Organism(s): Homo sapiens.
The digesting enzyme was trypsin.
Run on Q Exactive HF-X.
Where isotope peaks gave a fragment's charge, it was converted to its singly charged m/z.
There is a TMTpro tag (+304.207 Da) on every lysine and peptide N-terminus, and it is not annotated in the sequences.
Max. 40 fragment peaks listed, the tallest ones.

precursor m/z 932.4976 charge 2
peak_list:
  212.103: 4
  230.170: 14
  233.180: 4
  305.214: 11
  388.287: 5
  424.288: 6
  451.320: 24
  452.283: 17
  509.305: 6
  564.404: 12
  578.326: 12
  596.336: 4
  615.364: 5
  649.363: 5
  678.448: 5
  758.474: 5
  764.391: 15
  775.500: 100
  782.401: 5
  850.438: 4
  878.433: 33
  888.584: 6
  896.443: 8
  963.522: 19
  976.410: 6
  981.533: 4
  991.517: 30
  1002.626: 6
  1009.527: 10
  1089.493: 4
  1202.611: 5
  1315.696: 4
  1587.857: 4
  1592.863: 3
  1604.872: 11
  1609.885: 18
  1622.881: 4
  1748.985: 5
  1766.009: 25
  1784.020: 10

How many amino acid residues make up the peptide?
Residue count: 11.

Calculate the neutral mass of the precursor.
It is 1862.981 Da, since (m/z − 1.00728) × 2 gives that value.

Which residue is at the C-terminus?
Lysine, K.

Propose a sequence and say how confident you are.
FGS[+79.9663]ADNIPNLK, probability 0.99

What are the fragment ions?
y(1) = 451.320, y(2) = 564.404, y(3) = 678.448, y(4) = 775.500, y(5) = 888.584, y(6) = 1002.626, b(1) = 452.283, b(2) = 509.305, b(6) = 976.410, b(7) = 1089.493, y(4)-NH3 = 758.474, b(3)-H3PO4 = 578.326, b(4)-H3PO4 = 649.363, b(5)-H3PO4 = 764.391, b(6)-H3PO4 = 878.433, b(7)-H3PO4 = 991.517, b(9)-H3PO4 = 1202.611, b(10)-H3PO4 = 1315.696, a(1) = 424.288, PN internal = 212.103, whole tag = 305.214

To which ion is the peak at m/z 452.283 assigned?
It is b(1) at m/z 452.283: the first residue (F), charge 1+.

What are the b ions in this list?
b1, b2, b6 and b7.

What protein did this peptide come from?
Transmembrane and coiled-coil domains protein 1 (TMCC1, O94876), residues 380 to 390.